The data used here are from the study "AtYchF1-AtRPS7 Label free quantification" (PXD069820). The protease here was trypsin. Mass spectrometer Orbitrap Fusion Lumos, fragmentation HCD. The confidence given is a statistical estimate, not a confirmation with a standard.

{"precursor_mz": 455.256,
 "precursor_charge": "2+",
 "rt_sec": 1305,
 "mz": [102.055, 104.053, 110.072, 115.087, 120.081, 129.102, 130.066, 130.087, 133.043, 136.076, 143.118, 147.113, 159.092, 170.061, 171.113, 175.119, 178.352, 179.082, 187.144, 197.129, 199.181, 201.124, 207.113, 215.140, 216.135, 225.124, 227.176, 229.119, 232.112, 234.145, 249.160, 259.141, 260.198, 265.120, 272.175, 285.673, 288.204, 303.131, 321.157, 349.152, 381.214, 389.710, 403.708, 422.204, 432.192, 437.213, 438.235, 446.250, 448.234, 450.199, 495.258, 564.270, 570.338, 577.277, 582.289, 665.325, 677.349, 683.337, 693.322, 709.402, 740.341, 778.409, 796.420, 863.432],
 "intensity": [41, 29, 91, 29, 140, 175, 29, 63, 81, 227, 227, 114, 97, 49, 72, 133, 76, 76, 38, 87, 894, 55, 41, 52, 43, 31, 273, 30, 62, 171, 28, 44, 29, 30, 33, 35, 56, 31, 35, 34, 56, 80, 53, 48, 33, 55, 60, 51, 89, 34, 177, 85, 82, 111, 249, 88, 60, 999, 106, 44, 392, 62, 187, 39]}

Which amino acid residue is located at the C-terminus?
Lysine [K].

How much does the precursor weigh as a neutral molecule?
Evaluating 2 × (m/z − 1.00728) gives 908.497 Da.

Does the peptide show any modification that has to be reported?
No, none.

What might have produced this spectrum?
LLTSGGFSK
P(correct): 99%

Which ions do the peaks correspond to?
147.11,y1
234.15,y2
381.21,y3
438.24,y4
495.26,y5
582.29,y6
683.34,y7
796.42,y8
227.18,b2
129.10,y1-H2O
130.09,y1-NH3
216.14,y2-H2O
665.33,y7-H2O
778.41,y8-H2O
389.71,y8-H2O++
199.18,a2
446.25,precursor-H2O++
187.14,internal LT-CO
197.13,internal LT-H2O
215.14,internal LT
303.13,internal TSGG
349.15,internal SGGF
120.08,F immonium

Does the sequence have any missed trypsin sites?
No.

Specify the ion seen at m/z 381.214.
mz=381.214; ion=y3; description=the last 3 residues (FSK), charge 1+

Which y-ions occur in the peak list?
y1, y2, y3, y4, y5, y6, y7 and y8.